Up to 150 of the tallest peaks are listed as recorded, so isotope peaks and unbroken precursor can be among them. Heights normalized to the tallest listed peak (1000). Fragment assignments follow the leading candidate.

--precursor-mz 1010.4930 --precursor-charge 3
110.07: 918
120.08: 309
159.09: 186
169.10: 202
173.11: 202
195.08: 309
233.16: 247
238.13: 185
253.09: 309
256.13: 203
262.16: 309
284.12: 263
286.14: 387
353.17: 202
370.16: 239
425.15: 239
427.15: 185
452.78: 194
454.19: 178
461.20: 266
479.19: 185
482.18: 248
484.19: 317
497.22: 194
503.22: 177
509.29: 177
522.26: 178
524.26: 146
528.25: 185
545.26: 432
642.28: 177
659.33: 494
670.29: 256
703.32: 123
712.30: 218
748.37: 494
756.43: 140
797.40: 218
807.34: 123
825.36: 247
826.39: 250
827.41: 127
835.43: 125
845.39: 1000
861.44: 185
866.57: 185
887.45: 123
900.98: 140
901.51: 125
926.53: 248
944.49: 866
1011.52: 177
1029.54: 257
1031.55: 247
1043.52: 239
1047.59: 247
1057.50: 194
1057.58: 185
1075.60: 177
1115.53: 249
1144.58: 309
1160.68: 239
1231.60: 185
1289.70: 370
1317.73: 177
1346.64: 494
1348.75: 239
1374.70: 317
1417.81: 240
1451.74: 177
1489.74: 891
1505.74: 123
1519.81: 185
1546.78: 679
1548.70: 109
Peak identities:
imm(H)	110.07
imm(F)	120.08
imm(W)	159.09
y2	262.16
int. PGE	284.12
y9(2+)	522.26
y5-NH3	528.25
y6-NH3	642.28
b6	748.37
y7	845.39
b7	861.44
y9	1043.52
a9	1047.59
b9-H2O	1057.58
b9	1075.60
y10	1144.58
y11	1231.60
b11	1317.73
y12	1346.64
b12	1374.70
b13	1489.74
b14	1546.78
First choice: IFDTDRIITIEGDGHDSTVVWNPGESR, 99%
Mods: none; Precursor mass error: +1.5 ppm; Matched intensity: 40%; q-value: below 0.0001; Source protein: Putative glucose-6-phosphate 1-epimerase (Cgl2328, Q8NN78); Organism: Corynebacterium glutamicum; Observed mass: 3028.457 Da

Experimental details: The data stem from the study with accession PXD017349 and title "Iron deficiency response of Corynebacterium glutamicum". Species: Corynebacterium glutamicum ATCC 13032. Sample conditions: strain: ATCC 13032; genotype: wild type; material: cells; medium: glucose minimal medium; time: late exponential phase; treatment: regular iron; dose: 36 µM iron. Enzyme used for proteolysis: trypsin. The spectra were recorded on TripleTOF 6600.